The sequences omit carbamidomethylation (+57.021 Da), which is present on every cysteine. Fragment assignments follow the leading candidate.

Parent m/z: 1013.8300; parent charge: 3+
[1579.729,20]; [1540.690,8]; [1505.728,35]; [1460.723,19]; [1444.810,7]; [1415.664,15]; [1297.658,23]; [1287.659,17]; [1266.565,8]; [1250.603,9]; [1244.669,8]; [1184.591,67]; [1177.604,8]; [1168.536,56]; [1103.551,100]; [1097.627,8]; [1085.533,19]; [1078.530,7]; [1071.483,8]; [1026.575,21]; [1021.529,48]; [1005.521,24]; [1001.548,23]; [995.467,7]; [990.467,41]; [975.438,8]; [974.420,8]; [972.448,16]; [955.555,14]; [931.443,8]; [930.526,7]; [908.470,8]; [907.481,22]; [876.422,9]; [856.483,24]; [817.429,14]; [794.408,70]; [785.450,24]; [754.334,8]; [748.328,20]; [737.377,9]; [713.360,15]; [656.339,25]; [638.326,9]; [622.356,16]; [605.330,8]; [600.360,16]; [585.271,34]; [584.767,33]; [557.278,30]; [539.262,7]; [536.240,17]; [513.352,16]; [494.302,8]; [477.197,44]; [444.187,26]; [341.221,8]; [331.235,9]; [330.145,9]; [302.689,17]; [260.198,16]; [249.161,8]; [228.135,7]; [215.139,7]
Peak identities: 260.20 y2 +LK; 331.24 y3 +A; 494.30 y4 +Y; 622.36 y5 +Q; 737.38 y6 +D; 794.41 y7 +G; 907.48 y8 +L; 1021.53 y9 +N; 1184.59 y10 +Y; 1297.66 y11 +L; 1460.72 y12 +Y; 444.19 b3 +(+42.01)-THY; 557.28 b4 +I; 656.34 b5 +V; 713.36 b6 +G; 876.42 b7 +Y; 990.47 b8 +N; 1103.55 b9 +L; 1287.66 b11 +PS; 1579.73 b13 +YE; 605.33 y5-NH3; 539.26 b4-H2O; 638.33 b5-H2O; 972.45 b8-H2O; 1085.53 b9-H2O; 228.14 int(NL); 477.20 int(PSYE)
First choice: (+42.01)-THYIVGYNLPSYEYLYNLGDQYALK
Match confidence: 99%
Theoretical neutral mass: 3038.4702 Da
Error: -0.7 ppm
Explained intensity: 55%
Taxon: Homo sapiens
Residues the ladder does not order: T1-Y3, P10-S11, Y12-E13, L24-K25

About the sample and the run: Sampled organism(s): Homo sapiens. Proteins were cut into peptides with trypsin. Fragmentation method: HCD.